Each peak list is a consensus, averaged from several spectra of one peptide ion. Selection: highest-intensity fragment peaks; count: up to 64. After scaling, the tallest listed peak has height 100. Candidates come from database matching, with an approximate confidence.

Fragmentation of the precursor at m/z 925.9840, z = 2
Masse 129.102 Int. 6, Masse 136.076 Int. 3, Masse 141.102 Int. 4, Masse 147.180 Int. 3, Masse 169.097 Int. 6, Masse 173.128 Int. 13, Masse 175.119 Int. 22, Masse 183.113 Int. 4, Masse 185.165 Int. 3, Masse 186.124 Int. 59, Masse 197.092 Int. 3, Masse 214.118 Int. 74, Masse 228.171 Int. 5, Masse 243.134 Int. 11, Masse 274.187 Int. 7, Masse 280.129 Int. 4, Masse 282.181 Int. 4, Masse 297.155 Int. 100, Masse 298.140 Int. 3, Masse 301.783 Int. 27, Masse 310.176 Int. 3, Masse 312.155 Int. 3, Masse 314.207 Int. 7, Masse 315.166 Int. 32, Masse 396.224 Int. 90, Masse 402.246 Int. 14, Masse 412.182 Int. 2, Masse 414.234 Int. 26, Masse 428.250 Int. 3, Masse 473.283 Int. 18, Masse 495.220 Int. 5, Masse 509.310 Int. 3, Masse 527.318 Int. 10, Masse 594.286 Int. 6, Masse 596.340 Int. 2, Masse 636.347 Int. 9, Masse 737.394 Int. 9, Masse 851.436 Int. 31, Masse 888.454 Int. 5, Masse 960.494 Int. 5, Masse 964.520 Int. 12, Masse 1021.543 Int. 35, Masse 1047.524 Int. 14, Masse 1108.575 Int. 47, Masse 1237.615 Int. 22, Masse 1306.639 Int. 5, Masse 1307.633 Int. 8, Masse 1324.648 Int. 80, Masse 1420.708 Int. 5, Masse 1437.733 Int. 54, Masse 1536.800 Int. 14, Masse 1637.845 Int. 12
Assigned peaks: 297.155 is b3-H2O, 396.224 is b4-H2O, 1324.648 is y12, 214.118 is b2, 186.124 is a2, 1437.733 is y13, 1108.575 is y10, 1021.543 is y9, 315.166 is b3, 851.436 is y7, 414.234 is b4, 175.119 is y1, 1237.615 is y11, 473.283 is y4, 1536.800 is y14, 402.246 is y3, 1637.845 is y15, 964.520 is y8, 527.318 is b5, 737.394 is y6, 636.347 is y5, 1307.633 is y12-NH3, 314.207 is int(TVI), 274.187 is y2, 1306.639 is y12-H2O, 1420.708 is y13-NH3, 298.140 is b3-NH3, 197.092 is b2-NH3, 136.076 is imm(Y), 509.310 is b5-H2O, 596.340 is b6-H2O
What it could be: {"NVTVISESGINTYAQVR": "99%"}
Modified residues: none
Formula: C79H131N23O28
Monoisotopic mass: 1849.9534 Da
Explained intensity: 86%
Protein match: Tryptophan biosynthesis protein TrpCF (trpC, P00909)
Position in protein: 209-225
Organism: Escherichia coli
Order taken from the database: N1-V2

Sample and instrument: The origin of the sample is Escherichia coli. Precursor fragmentation: HCD.